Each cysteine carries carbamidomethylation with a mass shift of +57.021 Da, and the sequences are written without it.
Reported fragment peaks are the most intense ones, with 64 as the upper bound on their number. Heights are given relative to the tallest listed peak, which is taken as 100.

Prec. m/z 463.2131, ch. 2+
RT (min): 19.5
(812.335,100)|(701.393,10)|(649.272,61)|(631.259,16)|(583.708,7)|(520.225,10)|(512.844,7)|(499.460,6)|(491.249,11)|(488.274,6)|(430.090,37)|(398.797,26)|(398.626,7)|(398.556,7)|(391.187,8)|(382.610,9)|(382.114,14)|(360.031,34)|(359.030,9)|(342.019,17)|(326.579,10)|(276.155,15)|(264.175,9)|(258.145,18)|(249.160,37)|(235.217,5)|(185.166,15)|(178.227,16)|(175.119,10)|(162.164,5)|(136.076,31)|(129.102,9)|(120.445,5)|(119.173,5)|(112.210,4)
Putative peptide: IYEEDEK
ID confidence: 99%
Modified residues: none; Chemical formula: C40H60N8O17; Precursor mass error: +4.3 ppm
Annotated peaks: 276.155 (y2); 391.187 (y3); 520.225 (y4); 649.272 (y5); 812.335 (y6); 129.102 (y1-H2O); 258.145 (y2-H2O); 631.259 (y5-H2O); 249.160 (a2); 136.076 (imm. Y)

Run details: Proteins were proteolysed with trypsin. Instrument: Orbitrap Fusion Lumos, HCD.